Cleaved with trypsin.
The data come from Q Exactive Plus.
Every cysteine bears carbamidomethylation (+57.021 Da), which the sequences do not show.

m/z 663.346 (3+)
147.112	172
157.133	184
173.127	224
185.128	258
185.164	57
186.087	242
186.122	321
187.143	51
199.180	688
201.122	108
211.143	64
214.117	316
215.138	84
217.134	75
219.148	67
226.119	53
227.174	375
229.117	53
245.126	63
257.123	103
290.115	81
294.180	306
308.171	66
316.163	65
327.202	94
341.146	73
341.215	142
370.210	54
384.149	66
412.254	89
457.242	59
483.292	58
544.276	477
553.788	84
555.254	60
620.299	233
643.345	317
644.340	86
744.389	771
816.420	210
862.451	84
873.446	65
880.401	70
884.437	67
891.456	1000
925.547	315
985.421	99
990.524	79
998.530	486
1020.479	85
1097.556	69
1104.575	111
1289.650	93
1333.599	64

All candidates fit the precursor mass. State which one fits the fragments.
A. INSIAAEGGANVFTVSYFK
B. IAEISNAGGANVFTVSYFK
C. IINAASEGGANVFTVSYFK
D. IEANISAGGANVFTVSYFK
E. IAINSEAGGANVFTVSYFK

C fits best. Series b and y, matched ions: 12 for A, 13 for B, 16 for C, 13 for D and 14 for E.

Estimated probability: 99%
Marked peaks:
* 147.112 = y(1)
* 173.127 = internal-TV-CO
* 186.087 = internal-NA
* 186.122 = internal-NV-CO
* 199.180 = a(2)
* 201.122 = internal-TV
* 214.117 = internal-NV
* 227.174 = b(2)
* 257.123 = internal-NAA
* 294.180 = y(2)
* 341.215 = b(3)
* 370.210 = internal-INAA
* 412.254 = b(4)
* 457.242 = y(3)
* 483.292 = b(5)
* 544.276 = y(4)
* 643.345 = y(5)
* 744.389 = y(6)
* 873.446 = y(7)-H2O
* 884.437 = b(10)
* 891.456 = y(7)
* 990.524 = y(8)
* 1097.556 = b(12)
* 1104.575 = y(9)
* 1289.650 = y(12)